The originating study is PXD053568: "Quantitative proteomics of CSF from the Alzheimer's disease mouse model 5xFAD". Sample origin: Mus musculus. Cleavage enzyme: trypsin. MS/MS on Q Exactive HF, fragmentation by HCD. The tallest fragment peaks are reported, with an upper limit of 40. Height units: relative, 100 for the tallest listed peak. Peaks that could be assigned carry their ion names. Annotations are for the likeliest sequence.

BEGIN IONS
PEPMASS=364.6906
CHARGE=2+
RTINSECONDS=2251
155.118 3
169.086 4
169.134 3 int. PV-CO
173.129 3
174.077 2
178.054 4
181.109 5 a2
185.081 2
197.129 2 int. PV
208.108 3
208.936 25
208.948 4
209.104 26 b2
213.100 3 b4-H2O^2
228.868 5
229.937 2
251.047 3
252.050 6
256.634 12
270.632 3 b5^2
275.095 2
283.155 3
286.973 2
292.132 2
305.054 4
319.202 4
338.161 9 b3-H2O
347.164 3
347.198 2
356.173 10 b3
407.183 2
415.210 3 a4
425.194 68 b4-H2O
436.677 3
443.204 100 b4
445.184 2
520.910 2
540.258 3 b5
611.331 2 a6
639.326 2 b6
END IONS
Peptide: HAFSPVA, probability 0.90
Modifications: none | Molecular formula: C34H49N9O9 | Calculated mass: 727.3653 Da | Matched intensity: 68% | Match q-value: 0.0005 | Protein: Alpha-2-HS-glycoprotein (Ahsg, P29699) | Organism: Mus musculus | Observed mass: 727.367 Da | Termini: one end was not made by the enzyme